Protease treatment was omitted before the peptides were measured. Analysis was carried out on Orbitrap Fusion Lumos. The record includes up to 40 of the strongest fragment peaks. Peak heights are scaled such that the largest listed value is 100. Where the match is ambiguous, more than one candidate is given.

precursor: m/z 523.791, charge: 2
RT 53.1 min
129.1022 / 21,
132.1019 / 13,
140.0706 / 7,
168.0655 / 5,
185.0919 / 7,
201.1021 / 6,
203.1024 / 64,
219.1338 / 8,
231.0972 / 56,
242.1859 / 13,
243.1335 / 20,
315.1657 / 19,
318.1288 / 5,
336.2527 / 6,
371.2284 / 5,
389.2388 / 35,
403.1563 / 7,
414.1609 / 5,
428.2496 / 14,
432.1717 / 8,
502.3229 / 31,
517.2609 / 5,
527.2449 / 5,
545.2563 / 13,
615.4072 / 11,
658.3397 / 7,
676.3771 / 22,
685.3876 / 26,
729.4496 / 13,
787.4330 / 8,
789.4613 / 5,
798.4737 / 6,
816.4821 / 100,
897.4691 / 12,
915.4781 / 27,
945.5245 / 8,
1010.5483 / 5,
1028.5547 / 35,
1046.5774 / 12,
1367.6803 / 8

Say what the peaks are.
y1 132.1019
a2 203.1024
b2 231.0972
int LK 242.1859
y2-H2O 243.1335
int SNI 315.1657
b3 318.1288
y3-H2O 371.2284
y3 389.2388
b4-H2O 414.1609
int SNIL 428.2496
b4 432.1717
y4 502.3229
a5 517.2609
b5-H2O 527.2449
b5 545.2563
y5 615.4072
b6 658.3397
y6 729.4496
y7-H2O 798.4737
y7 816.4821
b8-H2O 897.4691
b8 915.4781
y8 945.5245
parent 1046.5774

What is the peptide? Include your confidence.
- TESNILKEL, 99%

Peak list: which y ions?
y1, y3, y4, y5, y6, y7 and y8.

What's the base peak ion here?
The peak at m/z 816.4821 is assigned to y7, which represents the last 7 residues (SNILKEL), charge 1+.